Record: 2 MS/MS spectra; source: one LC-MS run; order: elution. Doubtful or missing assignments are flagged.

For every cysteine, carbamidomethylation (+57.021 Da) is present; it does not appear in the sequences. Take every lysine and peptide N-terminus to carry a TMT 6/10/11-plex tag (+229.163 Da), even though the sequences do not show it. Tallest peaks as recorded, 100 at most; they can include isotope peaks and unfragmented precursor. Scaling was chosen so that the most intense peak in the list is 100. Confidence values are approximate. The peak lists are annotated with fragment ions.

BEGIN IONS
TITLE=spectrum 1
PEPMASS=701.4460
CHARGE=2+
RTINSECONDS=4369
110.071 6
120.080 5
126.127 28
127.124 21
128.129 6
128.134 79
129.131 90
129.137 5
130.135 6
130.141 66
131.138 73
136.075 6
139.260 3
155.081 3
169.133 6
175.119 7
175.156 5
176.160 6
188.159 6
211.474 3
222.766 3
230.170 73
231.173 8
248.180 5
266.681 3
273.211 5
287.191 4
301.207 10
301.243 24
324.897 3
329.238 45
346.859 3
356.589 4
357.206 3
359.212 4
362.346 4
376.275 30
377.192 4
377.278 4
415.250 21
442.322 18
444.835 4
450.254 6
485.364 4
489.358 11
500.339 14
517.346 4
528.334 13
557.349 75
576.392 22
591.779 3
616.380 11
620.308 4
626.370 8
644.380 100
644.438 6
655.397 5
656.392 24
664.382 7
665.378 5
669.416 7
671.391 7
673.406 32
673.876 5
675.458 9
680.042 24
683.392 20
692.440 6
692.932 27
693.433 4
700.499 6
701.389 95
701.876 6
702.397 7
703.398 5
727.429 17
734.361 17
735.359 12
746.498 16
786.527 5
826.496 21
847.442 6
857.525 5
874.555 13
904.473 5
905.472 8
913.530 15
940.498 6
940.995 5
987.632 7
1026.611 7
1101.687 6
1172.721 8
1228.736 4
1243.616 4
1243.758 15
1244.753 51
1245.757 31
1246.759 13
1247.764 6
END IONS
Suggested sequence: no confident match

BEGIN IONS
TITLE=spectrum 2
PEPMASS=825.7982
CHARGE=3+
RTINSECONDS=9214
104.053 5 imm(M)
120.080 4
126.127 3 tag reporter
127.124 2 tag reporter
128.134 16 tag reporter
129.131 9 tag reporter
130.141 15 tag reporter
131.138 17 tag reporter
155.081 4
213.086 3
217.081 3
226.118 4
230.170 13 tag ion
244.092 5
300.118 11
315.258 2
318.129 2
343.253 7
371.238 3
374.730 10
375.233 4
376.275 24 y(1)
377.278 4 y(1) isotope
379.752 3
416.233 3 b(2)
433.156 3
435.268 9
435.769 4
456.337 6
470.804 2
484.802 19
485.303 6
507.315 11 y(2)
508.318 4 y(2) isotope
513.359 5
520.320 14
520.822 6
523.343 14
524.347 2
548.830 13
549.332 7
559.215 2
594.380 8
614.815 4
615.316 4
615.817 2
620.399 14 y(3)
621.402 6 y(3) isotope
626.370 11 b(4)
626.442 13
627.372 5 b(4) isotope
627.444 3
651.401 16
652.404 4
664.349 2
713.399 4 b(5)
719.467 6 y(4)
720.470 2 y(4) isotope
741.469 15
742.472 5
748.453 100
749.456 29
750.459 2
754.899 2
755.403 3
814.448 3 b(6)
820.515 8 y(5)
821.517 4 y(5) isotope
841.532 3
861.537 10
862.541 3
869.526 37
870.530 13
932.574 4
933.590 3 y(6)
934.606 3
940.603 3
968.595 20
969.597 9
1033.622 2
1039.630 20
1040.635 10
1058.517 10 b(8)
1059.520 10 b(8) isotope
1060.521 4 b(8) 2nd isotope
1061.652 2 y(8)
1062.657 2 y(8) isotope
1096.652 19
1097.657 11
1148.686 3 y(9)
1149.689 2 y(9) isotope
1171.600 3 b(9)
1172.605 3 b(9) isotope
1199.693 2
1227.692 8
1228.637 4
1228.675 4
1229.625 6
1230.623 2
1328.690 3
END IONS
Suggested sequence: GEPISTEDLGVSGALTVLMK
Confidence: secure
Other candidates: nothing close

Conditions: This sample is of Felis catus origin. Experimental condition: material: kidney cortex. The sample was digested using trypsin. The peptides were measured on Orbitrap Fusion Lumos.